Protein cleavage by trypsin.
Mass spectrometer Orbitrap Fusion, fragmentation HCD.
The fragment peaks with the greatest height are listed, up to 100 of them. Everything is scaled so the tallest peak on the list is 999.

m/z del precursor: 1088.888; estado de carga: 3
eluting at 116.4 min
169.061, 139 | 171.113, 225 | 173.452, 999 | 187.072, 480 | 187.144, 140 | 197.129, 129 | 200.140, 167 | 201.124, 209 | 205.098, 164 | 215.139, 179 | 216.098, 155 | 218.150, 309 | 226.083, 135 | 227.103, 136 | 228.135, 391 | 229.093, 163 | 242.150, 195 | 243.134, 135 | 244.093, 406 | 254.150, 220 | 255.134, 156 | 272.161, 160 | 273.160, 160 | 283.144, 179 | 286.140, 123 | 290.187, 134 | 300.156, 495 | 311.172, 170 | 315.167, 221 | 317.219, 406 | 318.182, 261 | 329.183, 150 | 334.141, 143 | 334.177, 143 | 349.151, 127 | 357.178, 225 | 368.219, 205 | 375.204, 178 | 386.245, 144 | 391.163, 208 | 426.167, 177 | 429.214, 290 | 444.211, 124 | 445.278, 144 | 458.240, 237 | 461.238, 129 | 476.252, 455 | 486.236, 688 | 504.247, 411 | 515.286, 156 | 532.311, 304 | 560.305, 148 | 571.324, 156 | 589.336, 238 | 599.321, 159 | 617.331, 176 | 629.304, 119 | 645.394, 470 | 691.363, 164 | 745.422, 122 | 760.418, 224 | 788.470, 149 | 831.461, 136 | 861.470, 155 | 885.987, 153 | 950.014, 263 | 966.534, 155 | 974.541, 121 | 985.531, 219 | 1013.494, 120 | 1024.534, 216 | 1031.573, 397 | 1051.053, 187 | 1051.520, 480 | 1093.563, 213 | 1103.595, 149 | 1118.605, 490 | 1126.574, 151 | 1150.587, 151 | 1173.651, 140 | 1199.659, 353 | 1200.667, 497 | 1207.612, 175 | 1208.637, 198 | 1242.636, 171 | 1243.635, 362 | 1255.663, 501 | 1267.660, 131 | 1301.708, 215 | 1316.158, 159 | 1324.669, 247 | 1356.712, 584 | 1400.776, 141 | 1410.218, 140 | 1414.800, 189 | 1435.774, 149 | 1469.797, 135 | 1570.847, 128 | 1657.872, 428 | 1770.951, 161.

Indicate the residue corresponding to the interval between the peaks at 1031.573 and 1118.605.
Between the peaks lies a gap of 87.032, matching serine (S), for which the residue mass is 87.032.

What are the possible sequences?
EGIFGIYANNSEAGAISTITHSGTIDLSQVAK
Confidence in the match: almost certain, 99%
Next best: none in contention

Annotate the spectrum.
{"b2-H2O": 169.061, "internal GI": 171.113, "b2": 187.072, "internal TI-CO": 187.144, "internal TI-H2O": 197.129, "y2-H2O": 200.140, "y2-NH3": 201.124, "internal FG": 205.098, "internal TI": 215.139, "internal SQ": 216.098, "y2": 218.150, "internal QV": 228.135, "internal NN": 229.093, "internal GAI": 242.150, "a3": 272.161, "b3": 300.156, "internal LSQ-H2O": 311.172, "internal SQV": 315.167, "y3": 317.219, "internal GIF": 318.182, "internal LSQ": 329.183, "internal GIY": 334.177, "internal YAN": 349.151, "internal GIFG": 375.204, "b4-H2O": 429.214, "internal DLSQ": 444.211, "y4": 445.278, "a5": 476.252, "b5-H2O": 486.236, "b5": 504.247, "y5-NH3": 515.286, "y5": 532.311, "a6": 589.336, "b6-H2O": 599.321, "b6": 617.331, "y6": 645.394, "y7": 760.418, "y17++": 885.987, "y19++": 950.014, "y20++": 985.531, "y10": 1031.573, "y22++": 1093.563, "y11": 1118.605, "y23++": 1150.587, "y24++": 1207.612, "y12": 1255.663, "y26-NH3++": 1316.158, "y26++": 1324.669, "y13": 1356.712, "y14": 1469.797, "y15": 1570.847, "y16": 1657.872, "y17": 1770.951}

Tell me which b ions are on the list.
b2, b3, b5 and b6.

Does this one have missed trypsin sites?
No missed cleavages.

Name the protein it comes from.
Autotransporter domain-containing protein (HMPREF0397_1624, D5REI9), residues 1072 to 1103.

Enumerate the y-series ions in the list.
y2, y3, y4, y5, y6, y7, y10, y11, y12, y13, y14, y15, y16, y17, y19, y20, y22, y23, y24 and y26.